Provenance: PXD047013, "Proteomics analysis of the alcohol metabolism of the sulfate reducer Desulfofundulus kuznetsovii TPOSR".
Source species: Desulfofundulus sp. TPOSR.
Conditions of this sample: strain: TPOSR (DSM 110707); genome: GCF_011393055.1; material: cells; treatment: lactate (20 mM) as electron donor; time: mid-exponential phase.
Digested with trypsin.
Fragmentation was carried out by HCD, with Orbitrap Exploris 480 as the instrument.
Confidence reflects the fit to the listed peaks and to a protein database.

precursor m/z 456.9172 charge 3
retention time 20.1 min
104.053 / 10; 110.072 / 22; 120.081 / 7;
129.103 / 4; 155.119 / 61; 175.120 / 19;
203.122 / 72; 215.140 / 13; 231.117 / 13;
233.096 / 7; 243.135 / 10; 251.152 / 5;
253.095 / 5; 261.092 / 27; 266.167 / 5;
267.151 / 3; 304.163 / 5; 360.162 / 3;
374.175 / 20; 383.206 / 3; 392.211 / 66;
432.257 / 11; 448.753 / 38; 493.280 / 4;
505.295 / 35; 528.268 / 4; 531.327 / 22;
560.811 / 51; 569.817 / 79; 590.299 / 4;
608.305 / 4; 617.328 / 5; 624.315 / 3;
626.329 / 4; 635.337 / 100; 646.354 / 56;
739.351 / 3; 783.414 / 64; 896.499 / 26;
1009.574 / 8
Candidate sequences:
* VMELLHDVKER (confident, 99%)
Elemental formula: C59H101N17O18S
Theoretical neutral mass: 1367.7231 Da
Share of listed intensity explained: 89%
Protein: Ribosome-binding factor A (rbfA, A0A1M6B4Y1)
Location: 103-113
Precursor neutral mass: 1367.730 Da
Stretches of unproven order: none
Fragment annotation:
104.05 → imm(M)
110.07 → imm(H)
175.12 → y1
203.12 → a2
215.14 → int. EL-CO
231.12 → b2
233.10 → int. ME-CO
243.14 → int. EL
251.15 → int. LH
253.10 → int. HD
261.09 → int. ME
266.17 → y4^2
304.16 → y2
360.16 → b3
374.18 → int. MEL
383.21 → y6-H2O^2
392.21 → y6^2
432.26 → y3
448.75 → y7^2
493.28 → int. ELLH
505.30 → y8^2
531.33 → y4
560.81 → y9-H2O^2
569.82 → y9^2
626.33 → y10-H2O^2
635.34 → y10^2
646.35 → y5
783.41 → y6
896.50 → y7
1009.57 → y8